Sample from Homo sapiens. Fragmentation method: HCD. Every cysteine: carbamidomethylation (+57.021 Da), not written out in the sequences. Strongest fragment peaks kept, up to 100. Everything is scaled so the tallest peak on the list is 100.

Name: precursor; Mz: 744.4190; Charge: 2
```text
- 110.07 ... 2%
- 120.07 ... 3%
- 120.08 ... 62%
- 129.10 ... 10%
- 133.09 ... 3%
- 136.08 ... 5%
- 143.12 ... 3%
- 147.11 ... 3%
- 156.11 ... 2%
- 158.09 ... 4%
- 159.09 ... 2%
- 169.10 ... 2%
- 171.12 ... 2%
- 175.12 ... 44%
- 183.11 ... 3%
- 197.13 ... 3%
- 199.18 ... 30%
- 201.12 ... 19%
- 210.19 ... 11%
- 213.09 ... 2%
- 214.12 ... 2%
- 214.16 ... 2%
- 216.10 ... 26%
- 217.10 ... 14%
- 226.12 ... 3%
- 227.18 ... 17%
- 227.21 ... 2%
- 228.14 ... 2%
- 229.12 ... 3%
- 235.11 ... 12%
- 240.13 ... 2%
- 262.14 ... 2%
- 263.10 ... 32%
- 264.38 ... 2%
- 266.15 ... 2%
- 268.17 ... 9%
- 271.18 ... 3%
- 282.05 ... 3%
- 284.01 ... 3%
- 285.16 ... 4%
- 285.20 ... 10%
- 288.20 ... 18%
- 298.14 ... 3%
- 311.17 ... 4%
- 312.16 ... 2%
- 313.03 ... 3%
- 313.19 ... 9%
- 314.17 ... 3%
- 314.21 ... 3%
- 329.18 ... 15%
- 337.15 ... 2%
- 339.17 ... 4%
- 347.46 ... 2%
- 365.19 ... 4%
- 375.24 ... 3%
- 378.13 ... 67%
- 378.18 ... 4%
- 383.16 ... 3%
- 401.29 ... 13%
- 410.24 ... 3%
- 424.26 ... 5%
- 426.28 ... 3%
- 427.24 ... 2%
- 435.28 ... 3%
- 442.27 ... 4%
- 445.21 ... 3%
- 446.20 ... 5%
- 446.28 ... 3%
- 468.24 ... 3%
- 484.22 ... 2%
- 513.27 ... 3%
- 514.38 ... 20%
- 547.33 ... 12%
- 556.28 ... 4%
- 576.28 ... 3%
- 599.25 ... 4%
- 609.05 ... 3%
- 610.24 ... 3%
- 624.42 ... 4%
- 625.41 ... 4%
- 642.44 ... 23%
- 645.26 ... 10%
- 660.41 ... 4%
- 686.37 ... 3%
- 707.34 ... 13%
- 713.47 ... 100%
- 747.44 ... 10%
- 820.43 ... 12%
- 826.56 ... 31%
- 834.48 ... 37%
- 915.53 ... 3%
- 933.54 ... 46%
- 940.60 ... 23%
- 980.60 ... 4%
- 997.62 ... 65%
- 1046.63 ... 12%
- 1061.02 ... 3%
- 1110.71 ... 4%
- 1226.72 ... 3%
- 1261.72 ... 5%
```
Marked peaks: {"y(1) +R": 175.12, "y(2) +L": 288.20, "y(3) +L": 401.29, "y(4) +L": 514.38, "y(5) +Q": 642.44, "y(6) +A": 713.47, "y(7) +L": 826.56, "y(8) +N": 940.60, "y(9) +G": 997.62, "y(10) +L": 1110.71, "b(2) +FD": 263.10, "b(3) +D": 378.13, "y(1)-17": 158.09, "y(2)-17": 271.18, "y(5)-17": 625.41, "y(9)-17": 980.60, "b(6)-17": 645.26, "a(2)": 235.11, "LG-28 internal": 143.12, "LG internal": 171.12, "LL-28 internal": 199.18, "DL-28 internal": 201.12, "LL internal": 227.18, "NL internal": 228.14, "DL internal": 229.12, "LGN internal": 285.16, "LAQ internal": 313.19, "LAQL internal": 426.28, "F immonium": 120.08}
Top candidate: FDDLGNLAQLLLR 99%
Modifications: none; Mass error: +6.1 ppm; Share of listed intensity explained: 61%; Cleavages seen: 11 of 12; From protein: Leucine-rich repeat transmembrane protein FLRT1 (FLRT1, Q9NZU1); Protein positions: 314-326; Organism: Homo sapiens; Measured neutral mass: 1486.823 Da; Residues the ladder does not order: F1-D2